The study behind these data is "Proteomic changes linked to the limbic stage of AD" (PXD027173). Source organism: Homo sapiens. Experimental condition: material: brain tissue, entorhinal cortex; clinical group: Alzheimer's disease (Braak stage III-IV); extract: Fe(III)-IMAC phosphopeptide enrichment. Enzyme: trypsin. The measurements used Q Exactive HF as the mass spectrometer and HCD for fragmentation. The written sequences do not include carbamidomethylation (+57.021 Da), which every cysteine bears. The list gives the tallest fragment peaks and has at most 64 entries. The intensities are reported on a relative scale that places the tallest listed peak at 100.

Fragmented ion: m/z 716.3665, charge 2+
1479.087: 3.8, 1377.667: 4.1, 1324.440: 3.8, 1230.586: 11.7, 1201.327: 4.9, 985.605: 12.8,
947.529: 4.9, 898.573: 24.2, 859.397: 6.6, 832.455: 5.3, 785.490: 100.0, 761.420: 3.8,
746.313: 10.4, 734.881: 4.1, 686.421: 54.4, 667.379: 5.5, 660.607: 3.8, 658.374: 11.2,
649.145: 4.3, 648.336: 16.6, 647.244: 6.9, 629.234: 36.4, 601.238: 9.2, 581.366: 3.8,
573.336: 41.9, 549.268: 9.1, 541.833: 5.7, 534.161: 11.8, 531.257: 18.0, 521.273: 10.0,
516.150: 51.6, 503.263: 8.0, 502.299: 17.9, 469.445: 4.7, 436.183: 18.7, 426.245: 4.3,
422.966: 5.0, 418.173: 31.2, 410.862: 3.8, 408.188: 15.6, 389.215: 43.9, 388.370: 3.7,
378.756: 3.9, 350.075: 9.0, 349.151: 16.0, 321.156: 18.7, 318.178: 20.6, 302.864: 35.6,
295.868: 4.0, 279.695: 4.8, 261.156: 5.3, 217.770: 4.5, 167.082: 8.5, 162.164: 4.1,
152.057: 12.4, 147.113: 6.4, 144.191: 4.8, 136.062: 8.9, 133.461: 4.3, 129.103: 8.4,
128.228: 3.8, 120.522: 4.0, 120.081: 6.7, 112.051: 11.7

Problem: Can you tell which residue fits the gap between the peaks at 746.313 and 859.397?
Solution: The gap comes to 113.084. The residue that fits is leucine or isoleucine (L/I), residue mass 113.084.

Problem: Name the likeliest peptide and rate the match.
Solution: (-17.03)-QAS(+79.97)PSIVIALAGNK
P(correct): 0.99

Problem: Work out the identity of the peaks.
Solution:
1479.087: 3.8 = ?, 1377.667: 4.1 = ?, 1324.440: 3.8 = ?, 1230.586: 11.7 = ?, 1201.327: 4.9 = ?, 985.605: 12.8 = y10,
947.529: 4.9 = ?, 898.573: 24.2 = y9, 859.397: 6.6 = b8, 832.455: 5.3 = b9-H3PO4, 785.490: 100.0 = y8, 761.420: 3.8 = b8-H3PO4,
746.313: 10.4 = b7, 734.881: 4.1 = ?, 686.421: 54.4 = y7, 667.379: 5.5 = precursor-H3PO4²⁺, 660.607: 3.8 = ?, 658.374: 11.2 = ?,
649.145: 4.3 = ?, 648.336: 16.6 = b7-H3PO4, 647.244: 6.9 = b6, 629.234: 36.4 = b6-H2O, 601.238: 9.2 = ?, 581.366: 3.8 = int. PSIVIA,
573.336: 41.9 = y6, 549.268: 9.1 = b6-H3PO4, 541.833: 5.7 = y11²⁺, 534.161: 11.8 = b5, 531.257: 18.0 = ?, 521.273: 10.0 = ?,
516.150: 51.6 = b5-H2O, 503.263: 8.0 = ?, 502.299: 17.9 = y5, 469.445: 4.7 = ?, 436.183: 18.7 = b5-H3PO4, 426.245: 4.3 = ?,
422.966: 5.0 = ?, 418.173: 31.2 = ?, 410.862: 3.8 = ?, 408.188: 15.6 = ?, 389.215: 43.9 = y4, 388.370: 3.7 = ?,
378.756: 3.9 = ?, 350.075: 9.0 = b3, 349.151: 16.0 = b4-H3PO4, 321.156: 18.7 = ?, 318.178: 20.6 = y3, 302.864: 35.6 = ?,
295.868: 4.0 = ?, 279.695: 4.8 = ?, 261.156: 5.3 = y2, 217.770: 4.5 = ?, 167.082: 8.5 = ?, 162.164: 4.1 = ?,
152.057: 12.4 = ?, 147.113: 6.4 = y1, 144.191: 4.8 = ?, 136.062: 8.9 = ?, 133.461: 4.3 = ?, 129.103: 8.4 = y1-H2O,
128.228: 3.8 = ?, 120.522: 4.0 = ?, 120.081: 6.7 = ?, 112.051: 11.7 = ?

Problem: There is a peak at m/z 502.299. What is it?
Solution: The peak at m/z 502.299 is y5: the last 5 residues (LAGNK), charge 1+.

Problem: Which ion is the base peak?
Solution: Assignment for m/z 785.490: y8, i.e. the last 8 residues (VIALAGNK), charge 1+.

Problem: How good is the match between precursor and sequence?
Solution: Referenced to the computed m/z of 716.3658, the error is +1.0 ppm.

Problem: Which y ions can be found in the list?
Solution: y1, y2, y3, y4, y5, y6, y7, y8, y9, y10 and y11.